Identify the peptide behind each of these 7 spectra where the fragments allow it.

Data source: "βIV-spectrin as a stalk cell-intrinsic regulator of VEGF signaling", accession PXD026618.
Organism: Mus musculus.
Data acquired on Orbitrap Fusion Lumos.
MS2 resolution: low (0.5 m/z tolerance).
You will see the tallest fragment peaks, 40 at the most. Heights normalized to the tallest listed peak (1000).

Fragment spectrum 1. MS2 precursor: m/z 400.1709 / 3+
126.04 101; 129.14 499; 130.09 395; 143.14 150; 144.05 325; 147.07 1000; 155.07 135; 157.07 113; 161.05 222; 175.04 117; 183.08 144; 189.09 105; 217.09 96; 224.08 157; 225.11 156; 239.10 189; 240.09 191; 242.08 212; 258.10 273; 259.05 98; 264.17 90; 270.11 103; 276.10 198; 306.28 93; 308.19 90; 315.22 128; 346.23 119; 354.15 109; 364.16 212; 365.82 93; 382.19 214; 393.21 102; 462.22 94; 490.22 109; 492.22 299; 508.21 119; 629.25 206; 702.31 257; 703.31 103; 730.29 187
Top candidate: TSS(+79.97)LTHSEEK (0.55); TS(+79.97)SLTHSEEK (0.30); T(+79.97)SSLTHSEEK (0.10)
Labelled peaks for the first candidate: 129.14 = y1-H2O; 147.07 = y1; 161.05 = a2; 189.09 = b2; 258.10 = b3-H3PO4 or y2-H2O; 276.10 = y2; 315.22 = y5(2+); 354.15 = b6(2+); 365.82 = y6(2+); 462.22 = b8(2+); 492.22 = y4; 629.25 = y5; 730.29 = y6

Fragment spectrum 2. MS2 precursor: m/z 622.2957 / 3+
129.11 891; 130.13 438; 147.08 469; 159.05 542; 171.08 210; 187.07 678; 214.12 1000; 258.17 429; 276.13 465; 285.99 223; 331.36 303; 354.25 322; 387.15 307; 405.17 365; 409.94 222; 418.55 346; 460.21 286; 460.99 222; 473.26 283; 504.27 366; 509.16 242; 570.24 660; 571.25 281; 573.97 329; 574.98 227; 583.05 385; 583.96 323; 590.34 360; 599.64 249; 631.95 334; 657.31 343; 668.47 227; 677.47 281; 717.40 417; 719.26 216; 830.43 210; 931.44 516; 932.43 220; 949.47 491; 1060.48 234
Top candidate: DAVKS(+79.97)SHETLNVVEEK (0.55); DAVKSS(+79.97)HETLNVVEEK (0.45)
Labelled peaks for the first candidate: 129.11 = y1-H2O; 147.08 = y1; 159.05 = a2; 187.07 = b2; 258.17 = a3; 276.13 = y2; 285.99 = b3 or b6-H3PO4(2+); 354.25 = b7-H3PO4(2+); 405.17 = y3; 504.27 = y4; 509.16 = b9-H2O(2+); 570.24 = b6-H3PO4; 571.25 = b6-H3PO4+i; 583.05 = b11-H3PO4(2+); 599.64 = y10(2+); 631.95 = b11(2+); 677.47 = y12-H3PO4(2+); 717.40 = y6; 830.43 = y7; 931.44 = y8; 932.43 = y8+i; 1060.48 = y9

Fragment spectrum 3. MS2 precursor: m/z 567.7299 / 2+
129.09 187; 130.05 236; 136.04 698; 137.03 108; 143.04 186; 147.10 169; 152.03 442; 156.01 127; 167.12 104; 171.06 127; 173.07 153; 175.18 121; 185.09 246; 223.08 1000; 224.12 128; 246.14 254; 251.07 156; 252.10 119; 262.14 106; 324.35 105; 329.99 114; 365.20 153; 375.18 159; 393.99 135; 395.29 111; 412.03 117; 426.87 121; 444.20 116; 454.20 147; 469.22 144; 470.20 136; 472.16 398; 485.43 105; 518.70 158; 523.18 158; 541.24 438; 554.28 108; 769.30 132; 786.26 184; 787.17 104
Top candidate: SYNMPS(+79.97)LDK (0.99)
Order not fixed by the main ion series: S1-Y2, M4-S6
Labelled peaks: 129.09 = y1-H2O; 130.05 = y1-NH3; 136.04 = imm. Y; 147.10 = y1; 223.08 = a2; 251.07 = b2; 262.14 = y2; 365.20 = b3; 375.18 = y3; 444.20 = y4-H3PO4; 518.70 = precursor-H3PO4(2+); 541.24 = y5-H3PO4; 786.26 = y7-H3PO4; 787.17 = y7-H3PO4+i

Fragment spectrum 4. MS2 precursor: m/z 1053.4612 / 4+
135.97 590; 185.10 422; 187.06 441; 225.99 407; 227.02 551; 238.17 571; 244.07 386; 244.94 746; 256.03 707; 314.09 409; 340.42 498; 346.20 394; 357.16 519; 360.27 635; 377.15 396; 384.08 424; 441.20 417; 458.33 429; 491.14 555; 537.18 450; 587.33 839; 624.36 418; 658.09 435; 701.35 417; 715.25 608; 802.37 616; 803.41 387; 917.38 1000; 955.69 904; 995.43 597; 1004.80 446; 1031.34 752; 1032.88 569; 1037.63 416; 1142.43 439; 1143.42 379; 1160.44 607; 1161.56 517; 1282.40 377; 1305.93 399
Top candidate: not identified

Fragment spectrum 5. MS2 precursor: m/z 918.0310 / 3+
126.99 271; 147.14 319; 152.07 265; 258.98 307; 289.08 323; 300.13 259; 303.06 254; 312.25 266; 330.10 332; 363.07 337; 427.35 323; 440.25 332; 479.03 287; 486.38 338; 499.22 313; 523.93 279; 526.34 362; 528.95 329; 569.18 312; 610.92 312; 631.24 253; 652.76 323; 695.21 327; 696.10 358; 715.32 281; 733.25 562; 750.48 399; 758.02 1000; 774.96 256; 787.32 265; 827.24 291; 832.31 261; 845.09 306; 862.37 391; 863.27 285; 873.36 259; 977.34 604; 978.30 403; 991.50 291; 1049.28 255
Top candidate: no reliable match

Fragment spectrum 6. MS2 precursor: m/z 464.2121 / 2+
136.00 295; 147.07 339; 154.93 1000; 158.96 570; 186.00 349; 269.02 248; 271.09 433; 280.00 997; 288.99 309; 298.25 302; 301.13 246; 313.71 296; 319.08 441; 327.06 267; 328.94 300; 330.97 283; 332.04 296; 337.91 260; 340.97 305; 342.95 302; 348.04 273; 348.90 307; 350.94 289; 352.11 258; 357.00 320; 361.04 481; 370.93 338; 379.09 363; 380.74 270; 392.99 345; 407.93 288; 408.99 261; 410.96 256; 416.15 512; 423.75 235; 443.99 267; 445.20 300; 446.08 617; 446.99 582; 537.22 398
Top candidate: unknown

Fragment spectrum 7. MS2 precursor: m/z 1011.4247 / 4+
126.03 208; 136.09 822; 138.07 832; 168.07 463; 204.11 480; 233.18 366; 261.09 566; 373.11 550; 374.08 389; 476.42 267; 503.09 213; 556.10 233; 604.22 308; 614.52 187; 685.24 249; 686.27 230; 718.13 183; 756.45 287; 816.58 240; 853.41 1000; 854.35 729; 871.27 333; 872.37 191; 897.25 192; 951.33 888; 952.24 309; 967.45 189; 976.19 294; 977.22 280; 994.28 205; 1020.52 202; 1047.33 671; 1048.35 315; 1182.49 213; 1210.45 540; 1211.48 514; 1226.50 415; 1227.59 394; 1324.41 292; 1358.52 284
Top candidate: no peptide assigned